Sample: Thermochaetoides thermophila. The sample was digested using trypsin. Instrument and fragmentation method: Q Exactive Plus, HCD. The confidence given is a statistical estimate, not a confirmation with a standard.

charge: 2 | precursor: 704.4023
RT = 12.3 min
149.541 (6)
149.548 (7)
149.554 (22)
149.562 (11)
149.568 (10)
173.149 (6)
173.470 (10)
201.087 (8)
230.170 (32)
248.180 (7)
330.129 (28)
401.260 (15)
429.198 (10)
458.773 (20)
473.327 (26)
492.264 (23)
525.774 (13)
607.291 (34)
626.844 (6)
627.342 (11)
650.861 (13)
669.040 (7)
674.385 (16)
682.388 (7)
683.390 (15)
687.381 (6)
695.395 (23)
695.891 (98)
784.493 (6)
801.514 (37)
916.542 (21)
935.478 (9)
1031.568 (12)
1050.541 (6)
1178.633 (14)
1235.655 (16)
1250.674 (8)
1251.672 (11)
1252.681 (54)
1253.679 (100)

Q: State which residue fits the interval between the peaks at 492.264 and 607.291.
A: The step is 115.027; aspartate (D) has residue mass 115.027 and matches it.

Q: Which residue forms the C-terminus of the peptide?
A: Lysine, i.e. K.

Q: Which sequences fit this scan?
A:
1) [TMT6plex]-FDDATRPK[TMT6plex]: secure

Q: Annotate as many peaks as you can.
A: prec-NH3++ 695.891, y5 801.514, b3 607.291, whole tag 230.170, y2 473.327, b2 492.264, prec-H2O++ 695.395, y6 916.542, y6++ 458.773, y5++ 401.260, y7 1031.568, b6 935.478, y5-NH3 784.493

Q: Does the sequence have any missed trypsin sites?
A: No.

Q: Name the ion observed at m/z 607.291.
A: The peak at m/z 607.291 is the ion b3, which here means the first 3 residues (FDD), charge 1+.

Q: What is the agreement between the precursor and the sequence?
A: A theoretical m/z of 704.4035 puts the error at -1.6 ppm.

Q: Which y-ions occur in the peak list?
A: y2, y5, y6 and y7.